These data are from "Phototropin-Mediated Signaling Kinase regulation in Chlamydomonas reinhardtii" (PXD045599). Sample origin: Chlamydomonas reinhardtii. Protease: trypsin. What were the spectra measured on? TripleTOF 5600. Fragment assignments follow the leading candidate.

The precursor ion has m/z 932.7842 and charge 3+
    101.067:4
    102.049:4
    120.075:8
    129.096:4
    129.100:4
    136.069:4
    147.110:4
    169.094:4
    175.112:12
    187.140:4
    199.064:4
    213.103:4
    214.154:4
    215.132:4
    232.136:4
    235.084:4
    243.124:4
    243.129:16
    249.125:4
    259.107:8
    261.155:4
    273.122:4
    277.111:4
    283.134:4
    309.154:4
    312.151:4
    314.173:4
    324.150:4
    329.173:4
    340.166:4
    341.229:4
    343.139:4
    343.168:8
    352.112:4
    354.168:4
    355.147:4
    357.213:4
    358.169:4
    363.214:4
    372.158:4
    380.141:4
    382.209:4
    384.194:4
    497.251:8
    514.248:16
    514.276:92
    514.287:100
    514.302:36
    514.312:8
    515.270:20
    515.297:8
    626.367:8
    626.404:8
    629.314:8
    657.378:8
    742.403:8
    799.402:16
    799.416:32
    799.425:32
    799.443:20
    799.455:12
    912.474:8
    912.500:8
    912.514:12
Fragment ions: y(2) +GR (232.136) | y(5) +PGQ (514.276) | y(8) +GID (799.402) | y(9) +L (912.500) | y(3)-NH3 (343.168) | y(5)-NH3 (497.251) | y(5)-NH3(2+) (249.125) | b(4)-H2O (382.209) | int. AEL (314.173)
Best hit: KAAELLEAES(ph)DEELEFLGIDPGQGR (confidence 60%)
Observed mass: 2795.331 Da